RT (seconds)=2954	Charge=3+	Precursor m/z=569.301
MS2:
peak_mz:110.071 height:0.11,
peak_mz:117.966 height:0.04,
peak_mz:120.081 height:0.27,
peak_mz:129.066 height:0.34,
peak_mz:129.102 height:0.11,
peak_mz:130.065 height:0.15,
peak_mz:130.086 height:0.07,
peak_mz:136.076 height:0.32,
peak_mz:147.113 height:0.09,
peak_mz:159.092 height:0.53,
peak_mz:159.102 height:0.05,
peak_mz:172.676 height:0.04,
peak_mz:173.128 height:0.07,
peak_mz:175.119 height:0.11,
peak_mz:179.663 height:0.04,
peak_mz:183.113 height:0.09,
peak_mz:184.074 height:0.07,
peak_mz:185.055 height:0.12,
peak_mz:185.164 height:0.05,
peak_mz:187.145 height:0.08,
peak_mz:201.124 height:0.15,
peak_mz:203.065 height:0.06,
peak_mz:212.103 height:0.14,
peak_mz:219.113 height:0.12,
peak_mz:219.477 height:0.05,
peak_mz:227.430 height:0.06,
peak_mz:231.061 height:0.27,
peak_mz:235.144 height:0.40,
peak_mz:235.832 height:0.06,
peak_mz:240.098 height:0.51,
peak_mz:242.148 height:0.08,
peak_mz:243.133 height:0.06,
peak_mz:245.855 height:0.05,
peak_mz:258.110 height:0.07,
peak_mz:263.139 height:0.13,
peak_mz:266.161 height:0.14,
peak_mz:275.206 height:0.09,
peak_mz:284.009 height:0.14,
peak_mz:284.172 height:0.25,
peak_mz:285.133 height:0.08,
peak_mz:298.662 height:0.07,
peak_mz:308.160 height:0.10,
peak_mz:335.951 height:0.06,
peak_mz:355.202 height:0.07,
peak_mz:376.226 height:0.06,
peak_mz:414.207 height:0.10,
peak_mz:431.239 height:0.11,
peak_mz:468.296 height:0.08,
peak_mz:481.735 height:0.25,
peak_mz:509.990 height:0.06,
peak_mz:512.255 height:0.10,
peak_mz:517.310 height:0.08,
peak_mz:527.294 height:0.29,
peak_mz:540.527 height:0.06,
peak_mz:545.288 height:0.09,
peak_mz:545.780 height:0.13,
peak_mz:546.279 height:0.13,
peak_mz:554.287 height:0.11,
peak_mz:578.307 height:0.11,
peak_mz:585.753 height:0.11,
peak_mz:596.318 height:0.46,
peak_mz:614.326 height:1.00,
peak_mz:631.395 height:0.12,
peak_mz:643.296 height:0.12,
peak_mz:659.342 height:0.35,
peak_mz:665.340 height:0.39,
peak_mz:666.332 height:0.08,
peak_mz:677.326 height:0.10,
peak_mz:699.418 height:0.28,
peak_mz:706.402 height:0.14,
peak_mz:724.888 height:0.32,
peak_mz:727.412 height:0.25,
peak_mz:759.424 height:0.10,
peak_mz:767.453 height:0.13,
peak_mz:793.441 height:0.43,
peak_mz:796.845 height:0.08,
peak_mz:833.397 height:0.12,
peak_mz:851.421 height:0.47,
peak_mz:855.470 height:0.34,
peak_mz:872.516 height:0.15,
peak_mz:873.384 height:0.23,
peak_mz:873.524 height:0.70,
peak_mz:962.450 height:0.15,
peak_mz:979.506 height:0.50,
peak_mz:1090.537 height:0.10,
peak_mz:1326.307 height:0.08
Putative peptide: REQLSIQWSFFHK, 0.99
Modified residues: none | Calculated mass: 1704.8736 Da | Share of listed intensity explained: 39% | Cleavages seen: 10 of 12 | Measured neutral mass: 1704.881 Da | Residues the ladder does not order: R1-Q3
Peak labels: [(110.071, "immonium H"), (120.081, "immonium F"), (129.102, "y1-H2O"), (130.086, "y1-NH3"), (147.113, "y1"), (159.092, "immonium W"), (266.161, "y2-H2O"), (284.172, "y2"), (298.662, "b5-H2O^2"), (355.202, "b6-H2O^2"), (414.207, "b3"), (431.239, "y3"), (481.735, "y7-NH3^2"), (527.294, "b4"), (578.307, "y4"), (596.318, "b5-H2O"), (614.326, "b5"), (665.340, "y5"), (699.418, "a6"), (727.412, "b6"), (851.421, "y6"), (855.470, "b7"), (962.450, "y7-NH3")]

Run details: The sample was taken from Homo sapiens. Fragmentation: HCD.